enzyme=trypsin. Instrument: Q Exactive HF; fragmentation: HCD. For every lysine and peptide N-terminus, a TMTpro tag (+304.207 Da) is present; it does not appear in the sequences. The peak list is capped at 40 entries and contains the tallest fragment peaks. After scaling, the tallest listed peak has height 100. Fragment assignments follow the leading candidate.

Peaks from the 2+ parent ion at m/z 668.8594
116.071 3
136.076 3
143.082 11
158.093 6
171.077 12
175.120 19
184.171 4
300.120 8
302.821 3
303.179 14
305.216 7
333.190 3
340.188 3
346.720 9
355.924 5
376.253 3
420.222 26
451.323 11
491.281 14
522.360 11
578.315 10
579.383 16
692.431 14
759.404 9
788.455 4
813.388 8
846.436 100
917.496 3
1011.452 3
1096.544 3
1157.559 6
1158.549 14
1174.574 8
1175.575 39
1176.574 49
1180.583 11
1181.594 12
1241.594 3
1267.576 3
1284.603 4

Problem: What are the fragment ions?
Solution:
* 175.120 = y1 +R
* 333.190 = y3 +GT
* 420.222 = y4 +S
* 759.404 = y7 +PLE
* 846.436 = y8 +S
* 376.253 = b1 +A
* 491.281 = b2 +D
* 578.315 = b3 +S
* 788.455 = b5 +PL
* 917.496 = b6 +E
* 158.093 = y1-NH3
* 300.120 = int. DSP
* 340.188 = int. PLE
* 305.216 = tag ion

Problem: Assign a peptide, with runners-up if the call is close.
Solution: ADSPLESGTR (prob. 99%)

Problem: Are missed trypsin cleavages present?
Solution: No missed cleavages.

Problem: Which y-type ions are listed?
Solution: y1, y3, y4, y7 and y8.

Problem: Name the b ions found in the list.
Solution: b1, b2, b3, b5 and b6.